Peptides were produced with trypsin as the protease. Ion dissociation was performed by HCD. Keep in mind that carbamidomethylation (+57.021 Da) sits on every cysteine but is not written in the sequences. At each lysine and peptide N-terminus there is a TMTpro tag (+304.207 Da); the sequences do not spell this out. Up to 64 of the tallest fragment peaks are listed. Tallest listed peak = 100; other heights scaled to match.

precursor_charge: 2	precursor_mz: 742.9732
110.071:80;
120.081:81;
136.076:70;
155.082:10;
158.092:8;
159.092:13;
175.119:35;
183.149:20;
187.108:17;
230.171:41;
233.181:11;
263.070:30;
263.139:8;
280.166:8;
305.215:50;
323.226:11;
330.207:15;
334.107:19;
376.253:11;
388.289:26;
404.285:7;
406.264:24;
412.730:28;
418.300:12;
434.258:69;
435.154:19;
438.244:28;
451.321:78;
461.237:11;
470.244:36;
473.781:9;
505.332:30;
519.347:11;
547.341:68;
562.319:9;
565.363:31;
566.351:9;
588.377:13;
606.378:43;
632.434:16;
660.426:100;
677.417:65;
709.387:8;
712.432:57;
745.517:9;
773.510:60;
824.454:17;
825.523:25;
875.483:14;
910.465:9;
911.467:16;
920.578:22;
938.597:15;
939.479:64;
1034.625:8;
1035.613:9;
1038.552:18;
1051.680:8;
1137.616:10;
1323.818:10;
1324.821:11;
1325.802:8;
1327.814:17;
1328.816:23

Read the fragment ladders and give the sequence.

Precursor: m/z 742.9732; charge: 2+; neutral mass: 1483.932 Da.

For the y series, read from the C-terminus and start from water plus a proton (19.018):
y1 451.321: +432.303 = K(+304.21)
y2 565.363: +114.042 = N
y3 712.432: +147.069 = F
y4 825.523: +113.091 = L/I
y5 938.597: +113.074 = L/I
y6 1051.680: +113.083 = L/I
Between the last y ion and the whole peptide (MH+): 433.26 = E with the terminal +304.21

b series read N-terminus first; origin at a proton (1.007):
b1 434.258: +433.251 = E with the terminal +304.21
b2 547.341: +113.083 = L/I
b3 660.426: +113.085 = L/I
b4 773.510: +113.084 = L/I
b5 920.578: +147.068 = F
b6 1034.625: +114.047 = N
Last b ion to MH+ minus water: 432.30 = K(+304.21)

ELLIFNK matches; calculated mass 1483.926 Da. Telling L from I takes more than these masses.

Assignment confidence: 99%
Ion assignments: 451.321 [y1]; 565.363 [y2]; 712.432 [y3]; 825.523 [y4]; 938.597 [y5]; 1051.680 [y6]; 434.258 [b1]; 547.341 [b2]; 660.426 [b3]; 773.510 [b4]; 920.578 [b5]; 1034.625 [b6]; 406.264 [a1]; 519.347 [a2]; 632.434 [a3]; 745.517 [a4]; 120.081 [imm. F]; 305.215 [intact tag]